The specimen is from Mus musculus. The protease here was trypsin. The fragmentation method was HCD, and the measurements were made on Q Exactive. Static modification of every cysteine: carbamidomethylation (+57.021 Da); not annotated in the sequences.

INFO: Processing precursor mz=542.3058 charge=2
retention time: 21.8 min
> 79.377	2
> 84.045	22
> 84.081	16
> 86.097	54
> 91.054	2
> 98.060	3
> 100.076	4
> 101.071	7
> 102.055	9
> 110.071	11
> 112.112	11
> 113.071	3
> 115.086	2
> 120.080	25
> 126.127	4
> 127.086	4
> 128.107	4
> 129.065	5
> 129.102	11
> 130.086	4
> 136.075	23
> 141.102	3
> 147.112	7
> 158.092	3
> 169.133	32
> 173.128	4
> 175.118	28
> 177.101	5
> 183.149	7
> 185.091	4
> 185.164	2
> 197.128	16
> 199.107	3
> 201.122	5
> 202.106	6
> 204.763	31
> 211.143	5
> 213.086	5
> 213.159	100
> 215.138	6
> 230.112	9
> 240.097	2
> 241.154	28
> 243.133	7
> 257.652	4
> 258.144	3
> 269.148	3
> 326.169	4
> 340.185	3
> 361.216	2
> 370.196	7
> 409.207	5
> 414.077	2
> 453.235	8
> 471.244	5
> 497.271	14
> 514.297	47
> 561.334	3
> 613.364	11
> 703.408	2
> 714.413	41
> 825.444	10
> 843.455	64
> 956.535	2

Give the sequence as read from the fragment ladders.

With a charge of 2+, the precursor at m/z 542.3058 amounts to 1082.597 Da as a neutral molecule.

Series: y; read from: C-terminus; start: water plus a proton (19.018):
y1 175.118: +156.100 = R
y ion 514.297: +339.179 = unidentified residues
y ion 613.364: +99.067 = V
y ion 714.413: +101.049 = T
y ion 843.455: +129.042 = E
y ion 956.535: +113.080 = L/I
MH+ minus the last y ion: 127.07 = T with the terminal +26.02

b series, N-terminal end first, starting from the mass of a proton (1.007):
b ion 241.154: +240.147 = unidentified residues
b ion 370.196: +129.042 = E
b ion 471.244: +101.048 = T

The steps fix (+26)-TLETV[339.179]R, where a mass stands for residues that they leave open. L stands for leucine or isoleucine, which have the same mass.

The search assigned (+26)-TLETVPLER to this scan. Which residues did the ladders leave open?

The gap of 339.179 is PLE, calculated 339.179.
Calculated mass 1082.597 Da; observed 1082.597 Da.

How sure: 0.85
What each peak is:
imm E-H2O 84.045
imm L/I 86.097
a1 100.076
imm E 102.055
y1-NH3 158.092
int(VP-CO) 169.133
int(TV-CO) 173.128
y1 175.118
int(PL-CO) 183.149
int(VP) 197.128
int(TV) 201.122
int(PL) 211.143
a2 213.159
int(LE-CO) 215.138
b2 241.154
int(LE) 243.133
y4^2 257.652
int(PLE) 340.185
b3 370.196
b4-H2O 453.235
b4 471.244
y4-NH3 497.271
y4 514.297
y5 613.364
y6 714.413
y7-H2O 825.444
y7 843.455
y8 956.535